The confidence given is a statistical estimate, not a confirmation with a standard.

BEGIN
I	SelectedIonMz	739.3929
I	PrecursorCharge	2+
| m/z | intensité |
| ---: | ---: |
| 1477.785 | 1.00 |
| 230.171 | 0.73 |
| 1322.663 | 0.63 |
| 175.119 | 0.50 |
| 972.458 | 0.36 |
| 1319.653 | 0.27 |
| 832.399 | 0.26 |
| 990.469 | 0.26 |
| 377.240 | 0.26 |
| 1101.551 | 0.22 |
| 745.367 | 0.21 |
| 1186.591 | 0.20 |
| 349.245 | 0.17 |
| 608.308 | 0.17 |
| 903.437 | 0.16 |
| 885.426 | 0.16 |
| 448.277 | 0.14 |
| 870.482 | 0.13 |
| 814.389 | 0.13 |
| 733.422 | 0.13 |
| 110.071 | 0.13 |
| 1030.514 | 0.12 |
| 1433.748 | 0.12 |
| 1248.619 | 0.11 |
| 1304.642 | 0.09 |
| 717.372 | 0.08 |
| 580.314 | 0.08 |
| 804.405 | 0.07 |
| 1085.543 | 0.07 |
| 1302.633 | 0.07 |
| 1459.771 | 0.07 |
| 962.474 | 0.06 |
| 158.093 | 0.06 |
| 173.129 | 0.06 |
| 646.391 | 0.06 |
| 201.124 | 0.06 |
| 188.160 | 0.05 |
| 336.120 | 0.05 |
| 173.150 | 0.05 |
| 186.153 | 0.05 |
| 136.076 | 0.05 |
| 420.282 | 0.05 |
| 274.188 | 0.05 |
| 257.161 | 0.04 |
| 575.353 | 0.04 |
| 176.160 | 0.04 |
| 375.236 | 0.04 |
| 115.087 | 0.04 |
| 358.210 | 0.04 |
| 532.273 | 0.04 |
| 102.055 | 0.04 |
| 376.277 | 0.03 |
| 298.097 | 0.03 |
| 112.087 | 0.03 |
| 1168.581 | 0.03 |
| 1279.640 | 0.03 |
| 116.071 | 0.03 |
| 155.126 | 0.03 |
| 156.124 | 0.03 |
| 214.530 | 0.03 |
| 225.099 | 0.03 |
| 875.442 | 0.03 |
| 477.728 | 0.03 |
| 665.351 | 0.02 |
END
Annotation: y1 +R at 175.119, y2 +V at 274.188, y3 +T at 375.236, y5 +SL at 575.353, y6 +A at 646.391, y7 +S at 733.422, y8 +H at 870.482, y9 +C(cam) at 1030.514, y10 +A at 1101.551, b1 +(tmt)-F at 377.240, b2 +A at 448.277, b3 +C(cam) at 608.308, b4 +H at 745.367, b5 +S at 832.399, b6 +A at 903.437, b7 +S at 990.469, y1-NH3 at 158.093, y2-NH3 at 257.161, y3-NH3 at 358.210, b5-H2O at 814.389, b6-H2O at 885.426, b7-H2O at 972.458, b8-H2O at 1085.543, b9-H2O at 1186.591, a1 at 349.245, a2 at 420.282, a3 at 580.314, a4 at 717.372, a5 at 804.405, a6 at 875.442, a7 at 962.474, parent at 1477.785, SL-CO internal at 173.129, SL internal at 201.124, HS internal at 225.099, C(cam)H internal at 298.097, immonium H at 110.071, immonium R-NH3 at 112.087, tag ion at 230.171
First choice: (tmt)-FAC(cam)HSASLTVR
Confidence: 99%
Chemical formula: C61[13C]4H105N18[15N]O18S
Error: +0.2 ppm
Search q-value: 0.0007
From protein: Non-POU domain-containing octamer-binding protein (NONO, Q15233)
Neutral mass: 1476.771 Da

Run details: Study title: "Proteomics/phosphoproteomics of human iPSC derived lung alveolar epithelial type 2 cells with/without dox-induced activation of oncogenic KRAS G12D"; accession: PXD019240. Source species: Homo sapiens. Experimental condition: strain: iPSC line with NKX2-1 GFP and SFTPC tdTomato reporters; material: iPSC-derived alveolar epithelial type 2 cells; genotype: doxycycline-inducible KRAS G12D in AAVS1; extract: whole proteome; tmt mix: doxycycline vs vehicle. Enzymatic digestion was performed using trypsin. For these measurements the instrument was Q Exactive HF-X. The software merged each recognised isotope cluster into one peak at charge 1.